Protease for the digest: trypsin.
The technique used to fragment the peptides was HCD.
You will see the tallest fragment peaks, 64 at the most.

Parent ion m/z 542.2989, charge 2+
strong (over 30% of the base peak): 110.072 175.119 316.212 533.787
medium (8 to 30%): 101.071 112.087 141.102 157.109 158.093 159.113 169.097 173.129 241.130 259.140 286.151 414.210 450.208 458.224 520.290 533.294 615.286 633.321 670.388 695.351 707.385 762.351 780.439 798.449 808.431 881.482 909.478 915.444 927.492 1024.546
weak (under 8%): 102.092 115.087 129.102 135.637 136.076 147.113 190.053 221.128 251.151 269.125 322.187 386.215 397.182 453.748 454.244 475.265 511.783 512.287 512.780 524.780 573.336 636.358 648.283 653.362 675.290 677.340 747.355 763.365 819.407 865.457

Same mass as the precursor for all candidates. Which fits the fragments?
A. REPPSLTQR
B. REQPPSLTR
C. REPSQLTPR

Answer: B
b and y ions matched in the spectrum: 5 for A, 10 for B and 5 for C.

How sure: near certain
Ions assigned:
y1 175.119
y5 573.336
y6 670.388
y7 798.449
y8 927.492
b2 286.151
b3 414.210
b6 695.351
b7 808.431
b8 909.478
y1-H2O 157.109
y1-NH3 158.093
y2-NH3 259.140
y6-NH3 653.362
y7-H2O 780.439
b2-NH3 269.125
b3-NH3 397.182
b6-H2O 677.340
a3 386.215
a8 881.482
p-H2O²⁺ 533.294
p-NH3²⁺ 533.787
immonium Q 101.071
immonium R-NH3 112.087